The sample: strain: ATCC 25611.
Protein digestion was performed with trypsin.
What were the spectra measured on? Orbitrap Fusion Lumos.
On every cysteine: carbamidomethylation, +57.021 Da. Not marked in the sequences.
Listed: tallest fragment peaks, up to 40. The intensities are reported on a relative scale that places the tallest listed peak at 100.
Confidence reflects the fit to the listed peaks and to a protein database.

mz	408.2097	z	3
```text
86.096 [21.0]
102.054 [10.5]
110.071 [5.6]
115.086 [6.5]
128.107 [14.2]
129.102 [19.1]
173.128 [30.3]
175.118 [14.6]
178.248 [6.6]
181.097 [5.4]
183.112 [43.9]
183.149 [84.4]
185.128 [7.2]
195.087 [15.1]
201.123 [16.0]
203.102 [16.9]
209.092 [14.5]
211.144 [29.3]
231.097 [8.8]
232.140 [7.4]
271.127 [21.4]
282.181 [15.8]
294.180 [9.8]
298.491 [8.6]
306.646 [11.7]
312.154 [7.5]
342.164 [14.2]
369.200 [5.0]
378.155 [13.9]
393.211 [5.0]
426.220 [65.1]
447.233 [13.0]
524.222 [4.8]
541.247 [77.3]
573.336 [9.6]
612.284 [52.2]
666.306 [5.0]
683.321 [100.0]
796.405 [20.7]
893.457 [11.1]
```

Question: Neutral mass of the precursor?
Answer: Evaluating 3 × (m/z − 1.00728) gives 1221.607 Da.

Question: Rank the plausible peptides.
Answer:
1. VTEPIAAN(+0.98)GHGR (confidence 99%)

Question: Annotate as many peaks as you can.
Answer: y1 at 175.12, y2 at 232.14, y3 at 369.20, y4 at 426.22, y5 at 541.25, y5(2+) at 271.13, y6 at 612.28, y6(2+) at 306.65, y7 at 683.32, y7(2+) at 342.16, y8 at 796.41, y9 at 893.46, y9(2+) at 447.23, y9(3+) at 298.49, b2 at 201.12, y5-NH3 at 524.22, b2-H2O at 183.11, b3-H2O at 312.15, a2 at 173.13, PI-CO internal at 183.15, IA internal at 185.13, GH internal at 195.09, TE-CO internal at 203.10, PI internal at 211.14, TE internal at 231.10, PIA internal at 282.18, imm. L/I at 86.10, imm. E at 102.05, imm. H at 110.07